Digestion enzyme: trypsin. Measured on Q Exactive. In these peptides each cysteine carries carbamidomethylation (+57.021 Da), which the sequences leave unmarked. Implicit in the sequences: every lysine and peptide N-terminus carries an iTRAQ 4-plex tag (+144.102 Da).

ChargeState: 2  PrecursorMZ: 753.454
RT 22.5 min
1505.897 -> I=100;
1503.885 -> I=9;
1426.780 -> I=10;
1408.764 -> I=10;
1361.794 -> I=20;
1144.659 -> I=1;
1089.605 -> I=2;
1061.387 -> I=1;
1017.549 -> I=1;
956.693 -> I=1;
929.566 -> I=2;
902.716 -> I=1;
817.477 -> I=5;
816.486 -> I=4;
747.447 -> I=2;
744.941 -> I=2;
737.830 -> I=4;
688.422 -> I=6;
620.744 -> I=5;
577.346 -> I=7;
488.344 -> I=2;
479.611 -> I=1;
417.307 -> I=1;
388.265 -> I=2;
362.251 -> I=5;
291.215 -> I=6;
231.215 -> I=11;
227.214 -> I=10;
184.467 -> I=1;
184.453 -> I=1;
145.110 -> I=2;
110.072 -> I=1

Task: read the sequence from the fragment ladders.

Neutral precursor mass: 1504.893 Da, from m/z 753.454 at charge 2+.

Stepping through the y ions from the C-terminus, beginning from water plus a proton (19.018):
y1 291.215: +272.197 = K(+144.10)
y2 362.251: +71.036 = A
y4 577.346: +215.095 = a gap (could be N + T, or Q + S, in either order)
y6 747.447: +170.101 = a gap (could be A + V, or G + L/I, in either order)
y(n) 1089.605: +342.158 = a gap (residues unknown)
Step from the final y ion to the whole peptide (MH+): 416.30 = K(+144.10) with the terminal +144.10

The b series is read from the N-terminus and starts from a proton (1.007):
b1 417.307: +416.300 = K(+144.10) with the terminal +144.10
b2 488.344: +71.037 = A
b4 688.422: +200.078 = a gap (could be A + E, in either order)
b(n) 816.486: +128.064 = a gap (could be Q, or A + G, in either order)
b(n) 929.566: +113.080 = L/I
b(n) 1144.659: +215.093 = a gap (could be N + T, or Q + S, in either order)
Gap between the last b ion and the whole peptide (MH+, less water): 343.23 = a gap (could be A + K(+144.10), in either order)

The complement of y 747.447 lies 71.04 from b 688.422: A
The complement of y 747.447 lies 57.03 from b 816.486: G

These steps get as far as KA[200.078 Da]AGL[215.093 Da]AK, leaving the gaps open. Mass does not tell L from I, so L stands for either.

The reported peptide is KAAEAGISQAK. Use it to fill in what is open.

200.078: AE, 200.080 by calculation
215.093: SQ, 215.091 by calculation
The whole peptide comes to 1504.894 Da, against 1504.893 measured.

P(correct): 99%
Ion assignments: 145.110 is cleaved tag; 291.215 is y(1); 362.251 is y(2); 417.307 is b(1); 488.344 is b(2); 577.346 is y(4); 688.422 is b(4); 744.941 is parent-17^2+; 747.447 is y(6); 816.486 is b(6); 929.566 is b(7); 1089.605 is y(10); 1144.659 is b(9); 1505.897 is parent